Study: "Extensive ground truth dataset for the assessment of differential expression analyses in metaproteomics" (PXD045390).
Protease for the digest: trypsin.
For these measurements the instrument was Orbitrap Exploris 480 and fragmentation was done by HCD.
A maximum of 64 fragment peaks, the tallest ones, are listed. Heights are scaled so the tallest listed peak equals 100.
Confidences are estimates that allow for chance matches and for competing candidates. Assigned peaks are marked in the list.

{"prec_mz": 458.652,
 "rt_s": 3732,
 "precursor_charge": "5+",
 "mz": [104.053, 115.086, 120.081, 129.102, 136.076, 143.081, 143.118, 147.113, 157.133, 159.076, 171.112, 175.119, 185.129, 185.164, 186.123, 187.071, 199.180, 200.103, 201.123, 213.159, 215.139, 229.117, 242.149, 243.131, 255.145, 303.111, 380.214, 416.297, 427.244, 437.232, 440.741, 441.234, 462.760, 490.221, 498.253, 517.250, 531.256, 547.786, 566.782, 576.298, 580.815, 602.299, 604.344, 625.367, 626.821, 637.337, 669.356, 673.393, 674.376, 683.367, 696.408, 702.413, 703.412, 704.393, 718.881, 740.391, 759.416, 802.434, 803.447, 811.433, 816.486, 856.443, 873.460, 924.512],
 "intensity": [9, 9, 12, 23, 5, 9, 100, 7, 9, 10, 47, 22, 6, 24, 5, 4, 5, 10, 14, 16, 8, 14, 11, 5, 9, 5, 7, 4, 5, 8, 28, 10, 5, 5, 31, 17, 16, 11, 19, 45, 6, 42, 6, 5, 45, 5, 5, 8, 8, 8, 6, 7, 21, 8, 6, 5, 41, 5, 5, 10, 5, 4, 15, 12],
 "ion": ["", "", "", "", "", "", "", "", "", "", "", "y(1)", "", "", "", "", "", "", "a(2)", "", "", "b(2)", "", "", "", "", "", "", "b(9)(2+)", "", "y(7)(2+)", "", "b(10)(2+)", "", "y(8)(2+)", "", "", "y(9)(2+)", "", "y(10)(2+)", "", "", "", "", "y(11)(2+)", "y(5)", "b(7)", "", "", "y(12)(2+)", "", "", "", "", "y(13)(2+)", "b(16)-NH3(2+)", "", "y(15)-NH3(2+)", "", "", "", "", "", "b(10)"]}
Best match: IDASKPGIAAITGVDSRPEHVR, 99%
Modified residues: none
Formula: C98H165N31O32
Share of listed intensity explained: 30%
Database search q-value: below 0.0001
From protein: Aldo-keto reductase/oxidoreductase (RL0272, Q1MMP0)
Position in protein: 85-106
Neutral mass: 2288.224 Da
Probably co-isolated: AVAAGMNPMDLKR, 3+, precursor 458.57. Ions: 171.112 b(2) | 242.149 b(3) | 416.297 y(3) | 759.416 y(6) | 873.460 y(7)